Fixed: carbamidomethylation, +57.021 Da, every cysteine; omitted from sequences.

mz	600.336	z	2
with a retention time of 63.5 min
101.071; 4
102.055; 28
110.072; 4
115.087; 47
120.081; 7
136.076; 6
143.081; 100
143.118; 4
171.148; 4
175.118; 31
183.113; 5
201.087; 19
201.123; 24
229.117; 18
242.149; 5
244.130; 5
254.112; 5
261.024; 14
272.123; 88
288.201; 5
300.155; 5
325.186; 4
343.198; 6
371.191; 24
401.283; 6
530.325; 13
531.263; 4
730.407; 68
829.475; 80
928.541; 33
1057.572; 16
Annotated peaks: {"y1": 175.118, "y2": 288.201, "y3": 401.283, "y4": 530.325, "y6": 730.407, "y7": 829.475, "y8": 928.541, "y9": 1057.572, "b2": 143.081, "b3": 272.123, "b4": 371.191, "b3-H2O": 254.112, "a2": 115.087, "a3": 244.130, "a4": 343.198, "internal AE": 201.087, "internal EV-CO": 201.123, "internal EV": 229.117, "internal AEV": 300.155, "immonium E": 102.055}
Candidate sequences: {"AAEVVEAELLR": "confident, 99%"}
Modified residues: none
Molecular formula: C52H90N14O18
Calculated mass: 1198.6558 Da
Explained intensity: 91%
Order taken from the database: E6-A7

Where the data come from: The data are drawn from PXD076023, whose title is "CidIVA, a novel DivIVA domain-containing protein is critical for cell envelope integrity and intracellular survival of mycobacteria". Conditions of this sample: organism: Mycobacterium smegmatis; material: cell lysate immunoprecipitate; treatment: anti-FLAG pull-down; time: 12 h growth. The proteins had been digested by trypsin. Fragment spectra were generated by HCD and measured on orbitrap.